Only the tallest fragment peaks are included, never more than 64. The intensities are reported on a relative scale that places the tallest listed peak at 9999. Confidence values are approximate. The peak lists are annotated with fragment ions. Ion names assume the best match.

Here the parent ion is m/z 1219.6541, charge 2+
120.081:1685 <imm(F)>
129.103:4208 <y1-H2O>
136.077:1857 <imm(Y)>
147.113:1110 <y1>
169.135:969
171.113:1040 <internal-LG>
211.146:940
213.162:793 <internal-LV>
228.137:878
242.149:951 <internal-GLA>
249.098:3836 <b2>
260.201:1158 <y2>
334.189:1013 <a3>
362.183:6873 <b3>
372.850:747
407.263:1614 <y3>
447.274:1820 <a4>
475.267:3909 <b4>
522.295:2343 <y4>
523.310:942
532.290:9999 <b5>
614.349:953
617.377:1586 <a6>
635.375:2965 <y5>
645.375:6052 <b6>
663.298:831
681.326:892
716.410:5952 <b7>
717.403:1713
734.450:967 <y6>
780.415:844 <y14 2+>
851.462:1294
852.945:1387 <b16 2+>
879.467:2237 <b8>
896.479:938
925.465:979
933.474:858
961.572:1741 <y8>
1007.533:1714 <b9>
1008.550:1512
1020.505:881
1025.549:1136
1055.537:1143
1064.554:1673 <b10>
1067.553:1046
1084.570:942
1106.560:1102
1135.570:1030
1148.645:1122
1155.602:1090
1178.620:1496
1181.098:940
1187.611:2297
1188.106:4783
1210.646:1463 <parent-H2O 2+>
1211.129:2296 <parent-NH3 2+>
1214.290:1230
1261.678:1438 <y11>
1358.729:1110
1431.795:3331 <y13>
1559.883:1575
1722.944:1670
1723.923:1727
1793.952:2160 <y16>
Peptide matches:
#1 (-17.03)-QHLLGLAYQGLNADNLVIDFIK 90%
Mods: cyclisation to pyroglutamate on the N-terminus
Mass error: -2.8 ppm
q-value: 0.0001
Taxon: Methanococcus maripaludis
Observed mass: 2437.294 Da

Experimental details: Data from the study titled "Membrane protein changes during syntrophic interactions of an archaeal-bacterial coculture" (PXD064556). Species listed for the study: Nitratidesulfovibrio vulgaris str. Hildenborough and Methanococcus maripaludis S2. Digestion protease: trypsin. How were the spectra acquired? On Orbitrap Exploris 480, using HCD.